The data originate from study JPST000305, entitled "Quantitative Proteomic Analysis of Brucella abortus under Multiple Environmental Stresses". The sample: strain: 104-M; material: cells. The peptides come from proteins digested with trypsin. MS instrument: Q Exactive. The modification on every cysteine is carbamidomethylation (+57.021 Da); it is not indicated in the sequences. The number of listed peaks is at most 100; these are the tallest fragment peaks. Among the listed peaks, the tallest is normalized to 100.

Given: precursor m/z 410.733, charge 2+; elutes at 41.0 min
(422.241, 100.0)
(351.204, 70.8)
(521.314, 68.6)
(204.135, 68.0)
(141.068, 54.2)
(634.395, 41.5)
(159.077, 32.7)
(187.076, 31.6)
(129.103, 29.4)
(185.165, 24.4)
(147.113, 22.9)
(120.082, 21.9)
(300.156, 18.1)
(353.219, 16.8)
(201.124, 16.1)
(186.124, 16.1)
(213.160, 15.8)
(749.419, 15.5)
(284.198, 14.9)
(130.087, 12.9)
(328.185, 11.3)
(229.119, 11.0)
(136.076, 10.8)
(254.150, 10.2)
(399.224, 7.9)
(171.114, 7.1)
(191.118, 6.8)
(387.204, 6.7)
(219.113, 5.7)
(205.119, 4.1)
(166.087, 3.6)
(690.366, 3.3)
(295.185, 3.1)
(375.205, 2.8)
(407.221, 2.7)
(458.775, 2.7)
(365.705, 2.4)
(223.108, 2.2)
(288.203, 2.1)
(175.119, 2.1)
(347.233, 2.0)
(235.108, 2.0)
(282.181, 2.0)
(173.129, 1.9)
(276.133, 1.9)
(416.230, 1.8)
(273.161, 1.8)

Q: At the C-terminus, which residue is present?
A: Lysine [K].

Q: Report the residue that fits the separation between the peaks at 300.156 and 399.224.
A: With a residue mass of 99.068, valine (V) matches the gap of 99.068.

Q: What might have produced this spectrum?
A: ADLVAFGK
Confidence: 99%

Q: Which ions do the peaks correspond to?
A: F immonium at 120.082, y1-H2O at 129.103, y1-NH3 at 130.087, y1 at 147.113, a2 at 159.077, int. VA at 171.114, int. LV-CO at 185.165, y2-H2O at 186.124, int. AF-CO at 191.118, int. DL-CO at 201.124, y2 at 204.135, int. LV at 213.160, int. AF at 219.113, int. DL at 229.119, int. AFG at 276.133, int. LVA at 284.198, b3 at 300.156, int. DLV at 328.185, y3 at 351.204, int. VAFG at 375.205, b4 at 399.224, y4 at 422.241, y5 at 521.314, y6 at 634.395, y7 at 749.419

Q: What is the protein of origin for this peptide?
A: Oxidoreductase, FMN-binding (BruAb2_0331, Q579C2), residues 323 to 330.

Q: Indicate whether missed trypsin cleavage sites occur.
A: Zero missed sites.